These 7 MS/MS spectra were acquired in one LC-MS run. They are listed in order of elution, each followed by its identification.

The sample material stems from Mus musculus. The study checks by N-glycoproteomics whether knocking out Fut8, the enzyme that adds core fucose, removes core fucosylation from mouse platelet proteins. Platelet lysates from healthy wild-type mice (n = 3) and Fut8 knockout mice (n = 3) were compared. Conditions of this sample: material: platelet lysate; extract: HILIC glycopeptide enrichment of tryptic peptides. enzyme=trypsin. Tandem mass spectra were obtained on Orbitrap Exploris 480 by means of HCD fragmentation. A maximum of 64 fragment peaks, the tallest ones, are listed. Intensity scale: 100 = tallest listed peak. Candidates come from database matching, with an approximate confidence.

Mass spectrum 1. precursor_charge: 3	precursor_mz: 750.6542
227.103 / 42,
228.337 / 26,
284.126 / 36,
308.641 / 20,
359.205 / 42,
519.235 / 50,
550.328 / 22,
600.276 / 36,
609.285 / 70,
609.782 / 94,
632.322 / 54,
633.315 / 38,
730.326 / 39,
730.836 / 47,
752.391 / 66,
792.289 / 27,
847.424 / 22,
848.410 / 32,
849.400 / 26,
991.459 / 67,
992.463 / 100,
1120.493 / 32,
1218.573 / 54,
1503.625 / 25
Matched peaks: {"359.205": "y3 +SPR", "519.235": "y4 +C[+57.0215]", "632.322": "y5 +L", "847.424": "y7 +SQ", "991.459": "y9 +GS", "1120.493": "y10 +E", "609.285": "y11++ +P", "792.289": "b9", "600.276": "y11-H2O++", "284.126": "int. PEG", "609.782": "y11++ isotope"}
What it could be: {"ASGSGSC[+57.0215]NAPGSPEGSSQLC[+57.0215]SPR": 0.90}
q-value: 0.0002
Order not fixed by the main ion series: A1-A9, P10-S12, G15-S16, S17-Q18, S21-R23

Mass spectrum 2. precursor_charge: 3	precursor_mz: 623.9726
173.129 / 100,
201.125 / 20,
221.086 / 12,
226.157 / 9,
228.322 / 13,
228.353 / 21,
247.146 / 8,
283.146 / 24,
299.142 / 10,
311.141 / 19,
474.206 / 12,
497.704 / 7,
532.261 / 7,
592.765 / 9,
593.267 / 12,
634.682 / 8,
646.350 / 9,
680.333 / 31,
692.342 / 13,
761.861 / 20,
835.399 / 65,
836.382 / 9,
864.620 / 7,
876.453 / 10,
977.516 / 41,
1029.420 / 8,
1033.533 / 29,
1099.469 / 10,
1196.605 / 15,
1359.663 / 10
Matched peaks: {"646.350": "y5", "1033.533": "y9", "1196.605": "y10 +Y", "1359.663": "y11 +Y", "680.333": "y11++", "761.861": "y12++ +Y", "835.399": "y13++ +F", "201.125": "b2 +TV", "173.129": "a2", "247.146": "int. VF", "283.146": "int. FY-CO", "311.141": "int. FY", "474.206": "int. FYY"}
What it could be: {"TVFYYYGSDKDKQQK": 0.90}
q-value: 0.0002
Order not fixed by the main ion series: T1-V2, G7-K10, D11-K15

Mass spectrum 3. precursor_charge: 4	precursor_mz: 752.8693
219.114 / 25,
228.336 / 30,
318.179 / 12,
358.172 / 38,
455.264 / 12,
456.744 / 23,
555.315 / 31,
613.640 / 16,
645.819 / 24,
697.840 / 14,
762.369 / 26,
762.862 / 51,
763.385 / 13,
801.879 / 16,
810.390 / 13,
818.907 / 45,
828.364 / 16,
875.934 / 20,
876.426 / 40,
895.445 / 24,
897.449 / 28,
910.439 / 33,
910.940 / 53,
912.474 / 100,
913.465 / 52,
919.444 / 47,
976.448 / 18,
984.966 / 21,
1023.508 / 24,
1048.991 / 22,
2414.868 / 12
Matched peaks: {"358.172": "y4", "912.474": "y9", "456.744": "y9++", "219.114": "b2 +AF", "828.364": "b8", "697.840": "b15++", "762.369": "b16++ +E", "818.907": "b17++ +L", "875.934": "b18++ +N", "919.444": "b19++ +S", "984.966": "b20++ +M", "1048.991": "b21++ +Q", "895.445": "y9-NH3", "1023.508": "y10-NH3", "810.390": "b17-NH3++", "910.439": "b19-H2O++", "910.940": "b19-NH3++", "976.448": "b20-NH3++", "555.315": "int. PVKET"}
What it could be: {"AFEGQAHSGKGPAGVELNSMQPVKETPGNA": 0.90}
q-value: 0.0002
Order not fixed by the main ion series: A1-F2, E3-S8, G9-V15, P22-T26, P27-A30

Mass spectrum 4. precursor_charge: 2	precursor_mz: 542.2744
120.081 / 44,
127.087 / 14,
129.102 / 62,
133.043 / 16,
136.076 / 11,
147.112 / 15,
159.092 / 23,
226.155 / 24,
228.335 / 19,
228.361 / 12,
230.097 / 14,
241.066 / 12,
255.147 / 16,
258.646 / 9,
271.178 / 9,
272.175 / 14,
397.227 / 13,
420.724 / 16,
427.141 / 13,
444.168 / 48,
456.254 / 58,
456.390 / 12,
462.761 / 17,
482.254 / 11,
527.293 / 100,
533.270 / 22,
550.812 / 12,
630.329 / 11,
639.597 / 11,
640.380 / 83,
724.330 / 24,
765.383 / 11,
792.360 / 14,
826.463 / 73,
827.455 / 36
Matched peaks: {"272.175": "y2 +PR", "456.254": "y4 +PS", "527.293": "y5 +A", "640.380": "y6 +L", "826.463": "y7 +W", "444.168": "b3 +C[+57.0215]PW", "255.147": "y2-NH3", "133.043": "a1", "230.097": "a2", "533.270": "precursor-H2O++", "397.227": "int. PWL", "159.092": "immonium W"}
What it could be: {"C[+57.0215]PWLAPSPR": 0.99}
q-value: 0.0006
Order not fixed by the main ion series: C1-P2, P6-S7, P8-R9

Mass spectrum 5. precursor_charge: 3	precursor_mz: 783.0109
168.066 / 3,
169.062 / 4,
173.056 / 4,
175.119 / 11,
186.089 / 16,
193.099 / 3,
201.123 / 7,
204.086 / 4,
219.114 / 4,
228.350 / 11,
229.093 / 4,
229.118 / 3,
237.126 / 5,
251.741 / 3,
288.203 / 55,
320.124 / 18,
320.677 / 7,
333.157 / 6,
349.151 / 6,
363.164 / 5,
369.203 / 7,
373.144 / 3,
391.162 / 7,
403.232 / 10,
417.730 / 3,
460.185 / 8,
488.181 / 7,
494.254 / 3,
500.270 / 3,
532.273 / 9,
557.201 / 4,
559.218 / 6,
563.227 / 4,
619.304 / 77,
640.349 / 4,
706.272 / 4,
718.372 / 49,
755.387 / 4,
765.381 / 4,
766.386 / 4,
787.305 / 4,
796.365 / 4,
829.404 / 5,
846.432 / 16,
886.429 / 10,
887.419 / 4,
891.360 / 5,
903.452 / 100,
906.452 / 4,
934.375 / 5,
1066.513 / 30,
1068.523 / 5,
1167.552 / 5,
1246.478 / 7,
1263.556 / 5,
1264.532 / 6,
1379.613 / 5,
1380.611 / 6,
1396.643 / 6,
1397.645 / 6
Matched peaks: {"175.119": "y1 +R", "288.203": "y2 +L", "403.232": "y3 +D", "532.273": "y4 +E", "619.304": "y5 +S", "718.372": "y6 +V", "846.432": "y7 +Q", "903.452": "y8 +G", "1066.513": "y9 +Y", "1396.643": "y12 +DNT", "173.056": "b2 +GD", "320.124": "b3 +F", "391.162": "b4 +A", "829.404": "y7-NH3", "886.429": "y8-NH3", "1379.613": "y12-NH3", "488.181": "b5-NH3", "559.218": "b6-NH3", "787.305": "b8-NH3", "934.375": "b9-NH3", "363.164": "a4", "186.089": "int. AN", "201.123": "int. DL-CO", "219.114": "int. FA", "229.093": "int. NN", "229.118": "int. DL", "333.157": "int. FAN", "349.151": "int. YGQ", "1380.611": "y12-NH3 isotope", "1397.645": "y12 isotope"}
What it could be: {"GDFANANNFDNTYGQVSEDLR": 0.99}
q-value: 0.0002
Order not fixed by the main ion series: G1-D2, N5-F9, D10-T12

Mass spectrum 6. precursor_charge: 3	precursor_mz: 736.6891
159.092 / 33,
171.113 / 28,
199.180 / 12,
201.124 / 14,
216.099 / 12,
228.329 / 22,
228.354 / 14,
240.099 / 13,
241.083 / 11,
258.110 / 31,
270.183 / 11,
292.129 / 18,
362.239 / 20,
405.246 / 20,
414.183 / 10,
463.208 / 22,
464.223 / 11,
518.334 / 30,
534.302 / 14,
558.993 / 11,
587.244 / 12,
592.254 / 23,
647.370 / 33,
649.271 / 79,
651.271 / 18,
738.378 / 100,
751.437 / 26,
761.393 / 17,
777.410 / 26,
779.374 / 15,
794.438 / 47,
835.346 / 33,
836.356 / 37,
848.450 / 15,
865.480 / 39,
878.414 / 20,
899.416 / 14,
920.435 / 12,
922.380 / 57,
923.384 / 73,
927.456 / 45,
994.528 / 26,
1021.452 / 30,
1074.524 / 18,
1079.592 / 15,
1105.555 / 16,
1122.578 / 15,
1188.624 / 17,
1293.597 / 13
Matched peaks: {"463.208": "y4", "592.254": "y5 +E", "649.271": "y6 +G", "835.346": "y7 +W", "922.380": "y8 +S", "1021.452": "y9 +V", "1074.524": "b9", "270.183": "int. GIV", "159.092": "immonium W"}
What it could be: {"FKNTYYVTGIVSWGEGC[+57.0215]AR": 0.90}
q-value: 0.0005
Order not fixed by the main ion series: F1-G9, G16-R19

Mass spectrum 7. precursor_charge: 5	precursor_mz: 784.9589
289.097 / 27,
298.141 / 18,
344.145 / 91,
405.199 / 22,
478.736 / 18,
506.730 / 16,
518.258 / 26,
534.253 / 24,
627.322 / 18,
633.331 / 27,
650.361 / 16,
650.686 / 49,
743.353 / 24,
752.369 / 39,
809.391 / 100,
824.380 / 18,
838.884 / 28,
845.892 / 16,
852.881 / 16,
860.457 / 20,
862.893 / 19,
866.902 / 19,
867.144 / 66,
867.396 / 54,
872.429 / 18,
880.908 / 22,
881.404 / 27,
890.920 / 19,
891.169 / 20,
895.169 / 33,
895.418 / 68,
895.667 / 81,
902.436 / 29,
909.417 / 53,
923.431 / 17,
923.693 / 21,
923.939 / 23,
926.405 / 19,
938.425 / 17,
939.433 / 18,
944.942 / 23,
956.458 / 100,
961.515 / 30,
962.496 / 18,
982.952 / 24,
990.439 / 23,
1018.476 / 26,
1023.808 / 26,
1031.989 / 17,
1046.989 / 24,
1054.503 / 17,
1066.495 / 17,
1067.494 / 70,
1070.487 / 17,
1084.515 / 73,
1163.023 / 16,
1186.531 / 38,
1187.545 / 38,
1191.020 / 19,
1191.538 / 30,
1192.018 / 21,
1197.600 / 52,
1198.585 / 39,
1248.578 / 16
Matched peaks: {"518.258": "y4", "752.369": "y6 +PH", "809.391": "y7 +G", "405.199": "y7++", "956.458": "y8 +F", "478.736": "y8++", "1084.515": "y9 +Q", "1197.600": "y10 +I", "743.353": "y12++ +C[+57.0215]Q", "880.908": "y14++ +FQ", "909.417": "y15++ +G", "944.942": "y16++ +A", "1018.476": "y17++ +F", "1163.023": "y19++ +C[+57.0215]E", "1023.808": "y26+++", "344.145": "b3 +DDI", "939.433": "y8-NH3", "1067.494": "y9-NH3", "534.253": "y9-NH3++", "289.097": "int. QC[+57.0215]", "881.404": "y14++ isotope"}
What it could be: {"DDILNGSHPVSFDKAC[+57.0215]EFAGFQC[+57.0215]QIQFGPHNEQK": 0.90}
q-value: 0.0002
Order not fixed by the main ion series: D1-I3, L4-H8, P9-A15, C16-E17, F21-Q22, C23-Q24, P29-H30, N31-K34